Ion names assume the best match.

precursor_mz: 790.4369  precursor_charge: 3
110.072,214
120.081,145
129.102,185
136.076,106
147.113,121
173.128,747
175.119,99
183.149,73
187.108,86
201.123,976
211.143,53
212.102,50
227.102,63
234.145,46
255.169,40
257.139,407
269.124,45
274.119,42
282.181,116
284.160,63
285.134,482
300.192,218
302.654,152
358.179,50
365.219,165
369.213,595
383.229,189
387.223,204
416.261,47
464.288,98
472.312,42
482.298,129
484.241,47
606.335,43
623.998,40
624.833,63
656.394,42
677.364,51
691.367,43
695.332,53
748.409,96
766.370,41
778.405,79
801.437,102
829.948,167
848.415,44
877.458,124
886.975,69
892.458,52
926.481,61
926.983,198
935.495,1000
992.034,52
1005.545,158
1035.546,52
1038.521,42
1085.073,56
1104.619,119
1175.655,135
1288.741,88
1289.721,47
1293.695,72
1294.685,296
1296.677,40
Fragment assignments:
  175.12 y1 +R
  416.26 y4 +GLA
  606.34 y5 +W(kyn)
  677.36 y6 +A
  748.41 y7 +A
  877.46 y8 +E
  1005.55 y9 +K
  1104.62 y10 +V
  1175.66 y11 +A
  1288.74 y12 +L
  801.44 y15 2+ +PSE
  829.95 y16 2+ +G
  886.98 y17 2+ +N
  935.50 y18 2+ +P
  992.03 y19 2+ +I
  1035.55 y20 2+ +S
  201.12 b2 +TV
  300.19 b3 +V
  387.22 b4 +S
  926.48 y18-H2O 2+
  926.98 y18-NH3 2+
  282.18 b3-H2O
  369.21 b4-H2O
  482.30 b5-H2O
  173.13 a2
  183.15 internal IP-CO
  187.11 internal VS
  211.14 internal IP
  212.10 internal PN
  269.12 internal PNG
Proposed peptide: TVVSIPNGPSELAVKEAAW(kyn)GLAR (confidence 90%)
Modified residues: oxidation to kynurenine on W19; Chemical formula: C105H173N29O33; Monoisotopic mass: 2368.2751 Da; Intensity explained: 62%; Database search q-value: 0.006; Protein's organism: Brachypodium distachyon; Measured neutral mass: 2368.289 Da; Order not shown by the fragments: T1-V2, P9-E11, G20-A22

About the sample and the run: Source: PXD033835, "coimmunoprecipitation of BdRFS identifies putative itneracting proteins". The biological material was derived from Brachypodium distachyon. For digestion, trypsin was used. For these measurements the instrument was Q Exactive HF and fragmentation was done by HCD.